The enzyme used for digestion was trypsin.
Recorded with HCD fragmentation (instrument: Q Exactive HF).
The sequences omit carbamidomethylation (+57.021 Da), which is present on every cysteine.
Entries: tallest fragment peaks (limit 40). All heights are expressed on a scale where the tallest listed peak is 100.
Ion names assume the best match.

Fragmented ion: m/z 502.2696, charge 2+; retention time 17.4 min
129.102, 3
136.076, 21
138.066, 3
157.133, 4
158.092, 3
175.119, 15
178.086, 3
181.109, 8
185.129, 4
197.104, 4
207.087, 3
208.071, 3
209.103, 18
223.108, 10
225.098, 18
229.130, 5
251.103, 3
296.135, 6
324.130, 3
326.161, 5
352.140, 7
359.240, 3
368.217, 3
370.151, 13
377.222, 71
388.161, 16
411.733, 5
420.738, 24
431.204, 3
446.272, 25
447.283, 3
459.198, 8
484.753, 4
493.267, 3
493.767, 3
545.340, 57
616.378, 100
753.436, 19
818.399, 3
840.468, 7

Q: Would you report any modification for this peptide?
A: No reportable modification.

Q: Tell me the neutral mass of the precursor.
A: The value is 1002.525 Da, the product of (m/z − 1.00728) and 2.

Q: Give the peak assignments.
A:
175.119	y1
359.240	y3
446.272	y4
545.340	y5
616.378	y6
753.436	y7
377.222	y7++
840.468	y8
420.738	y8++
251.103	b2
388.161	b3
459.198	b4
158.092	y1-NH3
229.130	y2-NH3
368.217	y7-H2O++
411.733	y8-H2O++
370.151	b3-H2O
223.108	a2
431.204	a4
493.267	precursor-H2O++
157.133	int LA-CO
181.109	int HA-CO
185.129	int LA
197.104	int SH-CO
207.087	int SH-H2O
209.103	int HA
225.098	int SH
296.135	int SHA
136.076	immonium Y
493.767	precursor-H2O++ 13C

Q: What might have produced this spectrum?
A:
1. YSHAVSLAR (0.99)

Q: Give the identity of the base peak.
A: m/z 616.378 is y6: the last 6 residues (AVSLAR), charge 1+.